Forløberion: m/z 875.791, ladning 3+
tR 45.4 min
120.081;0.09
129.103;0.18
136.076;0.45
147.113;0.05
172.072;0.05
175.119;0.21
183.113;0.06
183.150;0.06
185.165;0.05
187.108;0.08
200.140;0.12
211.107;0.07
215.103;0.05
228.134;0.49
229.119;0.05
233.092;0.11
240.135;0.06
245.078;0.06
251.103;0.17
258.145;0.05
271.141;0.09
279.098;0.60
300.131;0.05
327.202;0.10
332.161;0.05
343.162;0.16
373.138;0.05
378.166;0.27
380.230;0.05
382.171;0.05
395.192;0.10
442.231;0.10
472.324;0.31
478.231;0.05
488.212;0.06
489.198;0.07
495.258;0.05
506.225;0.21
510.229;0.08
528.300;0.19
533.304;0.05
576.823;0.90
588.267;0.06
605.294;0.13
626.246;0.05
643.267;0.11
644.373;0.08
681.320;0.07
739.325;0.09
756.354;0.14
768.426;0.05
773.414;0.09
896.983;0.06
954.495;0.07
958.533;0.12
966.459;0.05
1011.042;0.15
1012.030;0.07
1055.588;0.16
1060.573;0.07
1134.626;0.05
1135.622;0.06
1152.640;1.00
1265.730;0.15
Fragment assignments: {"136.076": "immonium Y", "172.072": "int(GN)", "175.119": "y1", "187.108": "int(DV-CO)", "200.140": "int(VQ-CO)", "215.103": "int(DV)", "228.134": "int(VQ)", "229.119": "int(ID)", "240.135": "int(KE-H2O)", "245.078": "int(DE)", "251.103": "a2", "258.145": "int(KE)", "271.141": "int(GNV)", "279.098": "b2", "300.131": "int(QGN)", "327.202": "int(VQV)", "343.162": "int(DVQ)", "373.138": "int(DEQ)", "378.166": "b3", "380.230": "int(PPGK)", "442.231": "int(DVQV)", "472.324": "y4", "478.231": "a4", "488.212": "b4-H2O", "489.198": "b4-NH3", "506.225": "b4", "528.300": "y10^2", "576.823": "y11^2", "588.267": "b5-NH3", "605.294": "b5", "644.373": "y6", "768.426": "y15^2", "773.414": "y7", "896.983": "y17^2", "954.495": "y18^2", "958.533": "y9", "1011.042": "y19^2", "1055.588": "y10", "1060.573": "y20^2", "1134.626": "y11-H2O", "1135.622": "y11-NH3", "1152.640": "y11", "1265.730": "y12"}
Top hit: YDVQVIDEQGNVLPPGKEGDIAIR 99%
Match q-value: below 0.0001
Protein match: Acyl-coenzyme A synthetase ACSM2, mitochondrial (Acsm2, Q8K0L3)
Species: Mus musculus
Neutral mass: 2624.351 Da

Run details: Sample origin: Mus musculus. The sample: material: kidney mitochondrial membranes; genotype: wild type; health: healthy; time: age 4-5 weeks. The proteins were cleaved with trypsin. Instrument: Q Exactive HF; fragmentation: HCD.